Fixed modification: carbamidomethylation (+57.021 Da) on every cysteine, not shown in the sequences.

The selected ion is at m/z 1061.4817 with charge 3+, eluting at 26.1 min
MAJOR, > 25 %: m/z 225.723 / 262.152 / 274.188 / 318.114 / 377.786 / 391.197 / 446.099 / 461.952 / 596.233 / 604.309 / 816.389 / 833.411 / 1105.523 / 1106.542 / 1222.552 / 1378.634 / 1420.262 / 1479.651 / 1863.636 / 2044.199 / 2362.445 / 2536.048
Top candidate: MADVGTSAGISEADGAAAQTSADGSQTQNVESR
Certainty: 90%
Modifications: none
Formula: C124H204N40O56S
Monoisotopic mass: 3181.4066 Da
Precursor error: +5.2 ppm
Intensity explained: 50%
Cleavages seen: 8 of 32
Protein match: Melanoma-associated antigen D1 (Maged1, Q9QYH6)
Position in protein: 204-236
Protein's organism: Mus musculus
Stretches of unproven order: M1-D3, V4-Q19, S21-D23, G24-Q26, T27-Q28, N29-V30, S32-R33
Matched peaks:
- y2, 262.152
- b3, 318.114
- y3, 391.197
- y5, 604.309
- y7-NH3, 816.389
- y7, 833.411
- y10, 1105.523
- y13, 1378.634
- y14, 1479.651

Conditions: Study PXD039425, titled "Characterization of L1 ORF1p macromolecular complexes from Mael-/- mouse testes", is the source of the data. Species sampled: Mus musculus. Conditions of this sample: strain: C57BL/6; material: testis extract; genotype: Mael knockout; time: 3 months of age; treatment: anti-ORF1p immunoprecipitation; rnase treatment: none. The enzyme used for digestion was trypsin. The fragmentation method was HCD, and the measurements were made on Q Exactive.